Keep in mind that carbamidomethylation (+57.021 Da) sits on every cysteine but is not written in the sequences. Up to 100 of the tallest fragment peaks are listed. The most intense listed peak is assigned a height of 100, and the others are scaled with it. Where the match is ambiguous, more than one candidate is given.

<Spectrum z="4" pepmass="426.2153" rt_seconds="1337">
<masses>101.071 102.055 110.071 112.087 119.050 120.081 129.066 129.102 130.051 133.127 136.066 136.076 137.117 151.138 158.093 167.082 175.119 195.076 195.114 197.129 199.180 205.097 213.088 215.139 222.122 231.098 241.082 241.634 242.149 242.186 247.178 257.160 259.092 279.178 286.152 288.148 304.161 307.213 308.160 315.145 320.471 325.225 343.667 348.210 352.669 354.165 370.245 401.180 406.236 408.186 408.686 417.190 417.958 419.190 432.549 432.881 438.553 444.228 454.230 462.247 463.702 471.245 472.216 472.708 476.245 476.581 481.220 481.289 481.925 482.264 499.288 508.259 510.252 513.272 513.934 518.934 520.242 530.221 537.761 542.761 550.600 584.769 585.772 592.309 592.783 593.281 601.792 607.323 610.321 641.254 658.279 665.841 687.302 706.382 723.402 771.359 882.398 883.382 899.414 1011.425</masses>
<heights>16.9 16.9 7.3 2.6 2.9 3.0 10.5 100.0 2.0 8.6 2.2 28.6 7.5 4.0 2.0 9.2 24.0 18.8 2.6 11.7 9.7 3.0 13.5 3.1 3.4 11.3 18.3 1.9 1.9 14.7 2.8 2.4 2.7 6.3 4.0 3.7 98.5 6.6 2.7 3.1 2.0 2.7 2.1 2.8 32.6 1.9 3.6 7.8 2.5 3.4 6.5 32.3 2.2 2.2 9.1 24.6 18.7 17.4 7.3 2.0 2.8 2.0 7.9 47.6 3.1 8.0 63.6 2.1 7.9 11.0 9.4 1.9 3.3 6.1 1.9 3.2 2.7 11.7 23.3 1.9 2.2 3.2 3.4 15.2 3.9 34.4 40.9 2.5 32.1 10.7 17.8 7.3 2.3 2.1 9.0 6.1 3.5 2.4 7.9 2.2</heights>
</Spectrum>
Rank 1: EELKQIQEERDER
Certainty: confident
Molecular formula: C69H116N22O28
Monoisotopic mass: 1700.8329 Da
Precursor error: -0.5 ppm
Share of listed intensity explained: 57%
Bonds covered: 11 of 12
Protein: U2 snRNP-associated SURP motif-containing protein (U2SURP, O15042)
Location: 209-221
Protein's organism: Homo sapiens
Precursor neutral mass: 1700.832 Da
Explained peaks: y2 (304.161); y7^2 (481.220); y7-NH3^2 (472.708); y9^2 (601.792); y9-NH3^2 (593.281); y5^2 (352.669); y6^2 (417.190); b5-H2O (610.321); y1 (175.119); y8^2 (537.761); b2-H2O (241.082); y10^3 (444.228); Q immonium (101.071); a1 (102.055); int. LK (242.186); int. EERD (530.221); a2 (231.098); b4-H2O (482.264); int. ELKQ (499.288); b6-H2O (723.402); y7-H2O^2 (472.216); y11^3 (481.925); y3-H2O (401.180); y10^2 (665.841); y2-H2O (286.152); y9-H2O^2 (592.783); y4^2 (288.148); int. LKQ (370.245); y6-H2O^2 (408.186); b2 (259.092); R-NH3 immonium (112.087); int. KQ (257.160); y5-NH3 (687.302); y3 (419.190); y5-H2O^2 (343.667); y1-NH3 (158.093); int. QI (242.149); b4-H2O^2 (241.634); b3-H2O (354.165)

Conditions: The specimen is from Homo sapiens. The sample: extract: whole proteome; method: triplex SILAC (light/medium/heavy), basic reversed-phase fractionation, Q Exactive; silac mix: light DMSO, medium lenalidomide 1 uM, heavy lenalidomide 10 uM; fraction: 04. The peptides come from proteins digested with trypsin. Which fragmentation method? HCD.